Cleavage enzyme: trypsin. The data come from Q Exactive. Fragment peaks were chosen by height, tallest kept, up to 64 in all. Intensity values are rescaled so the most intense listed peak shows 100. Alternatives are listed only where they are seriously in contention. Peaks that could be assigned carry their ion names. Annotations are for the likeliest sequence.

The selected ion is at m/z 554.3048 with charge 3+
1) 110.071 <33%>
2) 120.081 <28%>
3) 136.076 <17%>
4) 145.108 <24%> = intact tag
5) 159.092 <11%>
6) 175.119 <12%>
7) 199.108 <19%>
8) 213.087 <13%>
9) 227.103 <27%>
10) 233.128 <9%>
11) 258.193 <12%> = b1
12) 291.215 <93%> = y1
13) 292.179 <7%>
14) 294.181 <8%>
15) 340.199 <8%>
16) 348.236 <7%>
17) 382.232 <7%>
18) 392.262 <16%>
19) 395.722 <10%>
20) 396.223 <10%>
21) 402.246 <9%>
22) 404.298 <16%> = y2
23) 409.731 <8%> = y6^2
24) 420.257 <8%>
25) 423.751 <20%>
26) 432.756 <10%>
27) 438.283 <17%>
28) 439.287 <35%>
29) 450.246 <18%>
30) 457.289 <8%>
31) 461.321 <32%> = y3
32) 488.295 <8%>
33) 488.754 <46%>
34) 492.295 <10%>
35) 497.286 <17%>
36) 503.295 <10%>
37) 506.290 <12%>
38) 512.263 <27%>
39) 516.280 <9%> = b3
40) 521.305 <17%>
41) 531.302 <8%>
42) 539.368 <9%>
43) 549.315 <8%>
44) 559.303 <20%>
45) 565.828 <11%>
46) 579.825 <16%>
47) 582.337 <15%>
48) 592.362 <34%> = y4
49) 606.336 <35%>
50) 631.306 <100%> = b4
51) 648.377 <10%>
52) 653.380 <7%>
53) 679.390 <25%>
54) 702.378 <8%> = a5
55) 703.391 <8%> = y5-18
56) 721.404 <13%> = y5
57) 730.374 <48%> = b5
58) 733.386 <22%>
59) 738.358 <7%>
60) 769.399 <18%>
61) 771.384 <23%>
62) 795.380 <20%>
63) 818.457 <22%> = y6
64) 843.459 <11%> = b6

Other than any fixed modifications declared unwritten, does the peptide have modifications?
Yes. To report: an iTRAQ 4-plex tag on the N-terminus and an iTRAQ 4-plex tag on K12.

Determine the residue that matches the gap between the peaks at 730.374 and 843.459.
The residue matching the gap of 113.085 is leucine or isoleucine (L/I), residue mass 113.084.

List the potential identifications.
(+144.10)-LEEDVLPEMGIK(+144.10) (0.99)